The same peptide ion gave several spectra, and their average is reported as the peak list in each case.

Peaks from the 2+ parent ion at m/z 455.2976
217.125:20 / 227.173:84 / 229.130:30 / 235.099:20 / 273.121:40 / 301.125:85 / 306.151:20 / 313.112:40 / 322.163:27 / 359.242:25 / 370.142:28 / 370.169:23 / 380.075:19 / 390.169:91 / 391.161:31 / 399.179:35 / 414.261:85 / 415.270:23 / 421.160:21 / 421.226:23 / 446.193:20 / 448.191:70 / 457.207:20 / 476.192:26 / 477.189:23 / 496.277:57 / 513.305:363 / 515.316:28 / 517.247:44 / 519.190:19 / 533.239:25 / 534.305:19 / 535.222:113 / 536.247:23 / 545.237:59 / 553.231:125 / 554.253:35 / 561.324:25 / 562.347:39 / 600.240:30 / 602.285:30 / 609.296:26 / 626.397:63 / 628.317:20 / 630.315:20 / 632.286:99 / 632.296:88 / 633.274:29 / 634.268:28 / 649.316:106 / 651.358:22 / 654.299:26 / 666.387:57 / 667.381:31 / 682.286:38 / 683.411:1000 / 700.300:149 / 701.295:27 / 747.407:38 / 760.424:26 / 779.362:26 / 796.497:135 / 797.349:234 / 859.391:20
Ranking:
1. LLGIGPALR 99%
Mods: none
Chemical formula: C42H76N12O10
Explained intensity: 43%
Order not fixed by the main ion series: G5-P6, A7-R9
Peak annotations: y3 = 359.242; y5 = 513.305; y6 = 626.397; y7 = 683.411; y8 = 796.497; b2 = 227.173; y5-NH3 = 496.277; y7-NH3 = 666.387; y7-NH3 isotope = 667.381

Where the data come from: The specimen is from Zea mays. The fragmentation method was CID.